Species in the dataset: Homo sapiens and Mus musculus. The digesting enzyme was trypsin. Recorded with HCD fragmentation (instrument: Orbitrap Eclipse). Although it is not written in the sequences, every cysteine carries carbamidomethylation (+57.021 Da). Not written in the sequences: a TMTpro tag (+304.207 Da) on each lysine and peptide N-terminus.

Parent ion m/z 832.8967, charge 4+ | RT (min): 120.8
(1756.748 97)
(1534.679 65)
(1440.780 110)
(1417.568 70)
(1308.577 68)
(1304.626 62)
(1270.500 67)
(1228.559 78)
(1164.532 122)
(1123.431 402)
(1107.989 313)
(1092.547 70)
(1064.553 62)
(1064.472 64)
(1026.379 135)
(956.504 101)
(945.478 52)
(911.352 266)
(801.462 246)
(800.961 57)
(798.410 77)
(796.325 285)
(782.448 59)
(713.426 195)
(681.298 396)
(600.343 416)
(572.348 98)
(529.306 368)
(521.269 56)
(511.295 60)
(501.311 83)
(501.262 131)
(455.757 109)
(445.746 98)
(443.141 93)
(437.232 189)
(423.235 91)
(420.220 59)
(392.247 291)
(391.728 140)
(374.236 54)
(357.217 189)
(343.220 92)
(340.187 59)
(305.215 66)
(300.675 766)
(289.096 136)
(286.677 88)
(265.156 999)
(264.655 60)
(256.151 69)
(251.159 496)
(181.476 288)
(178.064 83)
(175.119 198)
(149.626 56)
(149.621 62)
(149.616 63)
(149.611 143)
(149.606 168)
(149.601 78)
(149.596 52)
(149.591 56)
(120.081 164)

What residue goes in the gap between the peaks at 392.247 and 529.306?
It works out to 137.059, which fits histidine (H) (residue mass 137.059).

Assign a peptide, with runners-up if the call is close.
SHALCQISAGSRPLEFFPDDDCTSSAR
Conf.: 99%
Alternatives: none

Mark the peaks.
y1	175.12
y4	420.22
y5	521.27
y6	681.30
y7	796.33
y8	911.35
y9	1026.38
y10	1123.43
y11	1270.50
y12	1417.57
y15	1756.75
y19++	1064.47
y20++	1107.99
y21++	1164.53
y22++	1228.56
y23++	1308.58
b1	392.25
b2	529.31
b2++	265.16
b3	600.34
b3++	300.68
b4	713.43
b4++	357.22
b5++	437.23
b6++	501.26
b15++	956.50
b2-H2O	511.30
b2-H2O++	256.15
a2	501.31
a3	572.35
internal CQ	289.10
internal PLE	340.19
internal PDDD	443.14
imm F	120.08
whole tag	305.22